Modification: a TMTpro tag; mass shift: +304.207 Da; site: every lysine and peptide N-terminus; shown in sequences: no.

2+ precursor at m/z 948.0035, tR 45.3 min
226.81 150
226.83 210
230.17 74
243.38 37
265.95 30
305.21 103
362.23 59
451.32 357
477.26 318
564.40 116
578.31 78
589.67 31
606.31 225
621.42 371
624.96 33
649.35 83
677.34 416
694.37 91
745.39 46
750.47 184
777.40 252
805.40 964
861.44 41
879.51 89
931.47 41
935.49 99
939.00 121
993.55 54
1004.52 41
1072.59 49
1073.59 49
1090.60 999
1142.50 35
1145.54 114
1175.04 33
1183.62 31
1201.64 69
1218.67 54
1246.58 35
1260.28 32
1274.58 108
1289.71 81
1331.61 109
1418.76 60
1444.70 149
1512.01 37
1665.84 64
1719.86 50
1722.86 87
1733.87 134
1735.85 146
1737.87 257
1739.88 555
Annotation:
  451.32 y1 +K
  564.40 y2 +L
  621.42 y3 +G
  750.47 y4 +E
  879.51 y5 +E
  993.55 y6 +N
  1090.60 y7 +P
  1218.67 y8 +Q
  1289.71 y9 +A
  362.23 b1 +G
  477.26 b2 +D
  606.31 b3 +E
  677.34 b4 +A
  805.40 b5 +Q
  1145.54 b8 +PNE
  1274.58 b9 +E
  1331.61 b10 +G
  1072.59 y7-H2O
  1073.59 y7-NH3
  1201.64 y8-NH3
  578.31 a3
  649.35 a4
  777.40 a5
  939.00 p-H2O++
  305.21 intact tag
First choice: GDEAQPNEEGLK (0.99)
Chemical formula: C68[13C]14H133N17[15N]4O29
Matched intensity: 67%
Bond coverage: 11 of 11
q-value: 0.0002
Measured neutral mass: 1893.992 Da
Stretches of unproven order: none

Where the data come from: Proteins were digested with trypsin. Acquisition instrument: Orbitrap Fusion Lumos.